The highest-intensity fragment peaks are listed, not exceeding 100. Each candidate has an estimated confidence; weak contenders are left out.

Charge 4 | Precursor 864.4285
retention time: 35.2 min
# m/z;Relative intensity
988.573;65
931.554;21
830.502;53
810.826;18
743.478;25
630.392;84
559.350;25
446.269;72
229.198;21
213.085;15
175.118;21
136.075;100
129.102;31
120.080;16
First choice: SETQNHNSYGKPVEM[Oxidation]TVIGAGSYGTSLAISLAR, good, 90%
PTMs: oxidation on M15
Error: +0.4 ppm
Explained intensity: 82%
Source protein: Glycerol-3-phosphate dehydrogenase [NAD(P)+] (gpsA, Q9KNT0)
Protein positions: 2-34
Species: Vibrio cholerae
Stretches of unproven order: S1-Y23, S30-A32
Labelled peaks:
136.075  Imm-Y
175.118  y1
446.269  y4
559.350  y5
630.392  y6
743.478  y7
830.502  y8
931.554  y9
988.573  y10

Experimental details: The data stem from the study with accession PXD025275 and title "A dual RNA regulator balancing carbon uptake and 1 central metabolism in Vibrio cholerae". Source organism: Vibrio cholerae O1 biovar El Tor str. N16961. Proteins were cut into peptides with trypsin. For these measurements the instrument was Q Exactive Plus and fragmentation was done by HCD.